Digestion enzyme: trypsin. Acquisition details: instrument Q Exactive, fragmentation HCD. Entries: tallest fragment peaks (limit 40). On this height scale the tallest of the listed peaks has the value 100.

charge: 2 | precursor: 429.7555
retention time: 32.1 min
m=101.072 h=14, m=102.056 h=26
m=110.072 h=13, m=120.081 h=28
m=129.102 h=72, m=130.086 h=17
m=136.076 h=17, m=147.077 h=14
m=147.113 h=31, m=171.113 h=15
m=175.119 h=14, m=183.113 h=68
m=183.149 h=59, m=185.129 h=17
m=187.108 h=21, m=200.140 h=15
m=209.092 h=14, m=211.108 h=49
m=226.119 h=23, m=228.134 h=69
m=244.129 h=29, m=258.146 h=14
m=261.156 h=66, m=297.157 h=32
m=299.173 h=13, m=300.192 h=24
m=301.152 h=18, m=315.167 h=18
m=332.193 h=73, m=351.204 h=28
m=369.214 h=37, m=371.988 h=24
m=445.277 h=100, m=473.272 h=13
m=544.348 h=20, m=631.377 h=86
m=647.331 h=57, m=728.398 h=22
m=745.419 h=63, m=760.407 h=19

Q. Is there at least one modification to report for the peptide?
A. No modification to report.

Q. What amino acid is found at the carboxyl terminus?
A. Lysine [K].

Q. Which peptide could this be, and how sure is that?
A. LNSVLANK - near certain, 99%

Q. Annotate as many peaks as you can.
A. 147.113 y1, 261.156 y2, 332.193 y3, 445.277 y4, 544.348 y5, 631.377 y6, 745.419 y7, 228.134 b2, 315.167 b3, 129.102 y1-H2O, 130.086 y1-NH3, 244.129 y2-NH3, 728.398 y7-NH3, 211.108 b2-NH3, 297.157 b3-H2O, 200.140 a2, 185.129 int(LA), 187.108 int(SV), 299.173 int(LAN), 300.192 int(SVL), 301.152 int(NSV)

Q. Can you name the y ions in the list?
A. y1, y2, y3, y4, y5, y6 and y7.

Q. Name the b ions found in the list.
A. b2 and b3.

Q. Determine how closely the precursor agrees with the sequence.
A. The error is -0.7 ppm relative to the theoretical m/z of 429.7558.